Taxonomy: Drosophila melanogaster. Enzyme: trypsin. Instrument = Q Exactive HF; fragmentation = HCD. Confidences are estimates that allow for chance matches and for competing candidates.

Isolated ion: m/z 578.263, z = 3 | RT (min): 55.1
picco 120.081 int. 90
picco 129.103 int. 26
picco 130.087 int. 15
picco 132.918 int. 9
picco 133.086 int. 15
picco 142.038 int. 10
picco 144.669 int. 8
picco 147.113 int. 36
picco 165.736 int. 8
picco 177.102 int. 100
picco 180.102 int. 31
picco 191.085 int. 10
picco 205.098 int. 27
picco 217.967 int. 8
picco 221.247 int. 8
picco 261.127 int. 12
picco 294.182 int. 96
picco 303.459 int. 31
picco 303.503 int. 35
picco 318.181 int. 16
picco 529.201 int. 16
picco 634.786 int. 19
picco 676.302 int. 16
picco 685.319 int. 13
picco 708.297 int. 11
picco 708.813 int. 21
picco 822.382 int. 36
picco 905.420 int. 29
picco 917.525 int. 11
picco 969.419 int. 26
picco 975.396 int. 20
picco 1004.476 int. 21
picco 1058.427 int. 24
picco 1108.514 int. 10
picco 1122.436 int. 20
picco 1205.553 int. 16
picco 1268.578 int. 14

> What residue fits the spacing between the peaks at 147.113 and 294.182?
Gap of 147.069 observed, consistent with residue mass 147.068 for phenylalanine (F).

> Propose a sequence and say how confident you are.
GFIM[Oxidation]AEVM[Oxidation]HFEDFK (prob. 99%)

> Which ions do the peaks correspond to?
120.08: Imm-F, 129.10: y1-H2O+, 130.09: y1-NH3+, 147.11: y1+, 177.10: a2+, 205.10: b2+, 261.13: internal IM[Oxidation], 294.18: y2+, 318.18: b3+, 529.20: internal HFED, 634.79: y10++, 676.30: y11-CH4SO++, 685.32: y5+, 708.30: y11++, 822.38: y6+, 905.42: y7-CH4SO+, 969.42: y7+, 1268.58: y10+